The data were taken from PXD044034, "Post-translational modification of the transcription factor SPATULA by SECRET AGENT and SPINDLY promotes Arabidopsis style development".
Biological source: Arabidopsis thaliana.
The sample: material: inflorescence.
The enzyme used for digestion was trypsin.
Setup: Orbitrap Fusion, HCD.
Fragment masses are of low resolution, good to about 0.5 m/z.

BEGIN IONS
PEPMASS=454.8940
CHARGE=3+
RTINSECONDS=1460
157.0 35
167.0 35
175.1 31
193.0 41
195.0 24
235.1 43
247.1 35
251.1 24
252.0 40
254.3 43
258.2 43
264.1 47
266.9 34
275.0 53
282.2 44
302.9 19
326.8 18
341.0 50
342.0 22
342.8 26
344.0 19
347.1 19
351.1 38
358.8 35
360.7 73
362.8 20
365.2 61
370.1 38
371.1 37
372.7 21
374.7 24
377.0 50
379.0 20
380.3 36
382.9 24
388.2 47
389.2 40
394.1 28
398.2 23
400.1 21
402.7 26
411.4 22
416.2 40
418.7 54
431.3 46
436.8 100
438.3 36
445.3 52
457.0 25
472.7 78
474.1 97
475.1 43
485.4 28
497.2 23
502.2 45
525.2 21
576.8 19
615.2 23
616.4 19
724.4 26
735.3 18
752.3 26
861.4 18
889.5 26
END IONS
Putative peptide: INHHLHHPPSSS
How sure: secure
Competing matches: nothing close
PTMs: none; Chemical formula: C59H87N21O17; Monoisotopic mass: 1361.6589 Da; Explained intensity: 25%; Bond coverage: 7 of 11; Precursor neutral mass: 1361.660 Da; Peptide ends: one end was not made by the enzyme
Fragment assignments:
  193.0 y2+
  347.1 b3-H2O+
  365.2 b3+
  374.7 y7++
  377.0 y4+
  431.3 y8++
  445.3 b7++
  474.1 y5+
  502.2 b4+
  576.8 b10-H2O++
  615.2 b5+
  735.3 b6-NH3+
  752.3 b6+
  861.4 y8+
  889.5 b7+